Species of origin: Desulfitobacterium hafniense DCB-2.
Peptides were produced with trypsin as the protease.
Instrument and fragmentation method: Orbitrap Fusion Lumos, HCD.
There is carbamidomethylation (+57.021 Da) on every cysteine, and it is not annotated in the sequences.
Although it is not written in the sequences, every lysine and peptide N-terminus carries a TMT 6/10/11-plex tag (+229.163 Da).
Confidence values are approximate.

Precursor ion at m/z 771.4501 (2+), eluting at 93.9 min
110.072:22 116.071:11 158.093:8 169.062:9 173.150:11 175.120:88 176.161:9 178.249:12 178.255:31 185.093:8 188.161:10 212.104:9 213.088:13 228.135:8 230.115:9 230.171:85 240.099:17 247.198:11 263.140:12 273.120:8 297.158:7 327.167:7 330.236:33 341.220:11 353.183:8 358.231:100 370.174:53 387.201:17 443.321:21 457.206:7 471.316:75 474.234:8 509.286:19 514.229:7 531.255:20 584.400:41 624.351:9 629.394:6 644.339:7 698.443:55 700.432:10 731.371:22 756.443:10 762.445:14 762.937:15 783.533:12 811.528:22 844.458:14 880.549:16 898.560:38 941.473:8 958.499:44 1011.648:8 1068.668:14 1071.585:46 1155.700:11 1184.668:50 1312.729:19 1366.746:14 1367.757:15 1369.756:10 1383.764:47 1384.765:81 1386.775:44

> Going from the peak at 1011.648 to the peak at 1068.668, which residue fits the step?
Here the gap is 57.020, a match for glycine (G) with its residue mass of 57.021.

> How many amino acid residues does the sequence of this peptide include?
Peptide length = 12 residues.

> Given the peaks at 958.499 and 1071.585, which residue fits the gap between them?
Here the gap is 113.086, a match for leucine or isoleucine (L/I) with its residue mass of 113.084.

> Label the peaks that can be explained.
y1 +R	175.120
y3 +PD	387.201
y4 +S	474.234
y5 +G	531.255
y6 +I	644.339
y7 +S	731.371
y8 +L	844.458
y9 +N	958.499
y10 +I	1071.585
y11 +L	1184.668
b1 +Q	358.231
b2 +L	471.316
b3 +I	584.400
b4 +N	698.443
b5 +L	811.528
b6 +S	898.560
b7 +I	1011.648
b8 +G	1068.668
b9 +S	1155.700
y1-17	158.093
y2-17	273.120
y3-17	370.174
y4-17	457.206
y5-17	514.229
y9-17	941.473
b6-18	880.549
a1	330.236
a2	443.321
a5	783.533
precursor-18^2	762.445
precursor-17^2	762.937
internal SP	185.093
internal PD	213.088
internal IN	228.135
internal LIN	341.220
cleaved tag	230.171

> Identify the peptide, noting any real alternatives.
QLINLSIGSPDR
Probability correct: 99%
Next best: nothing close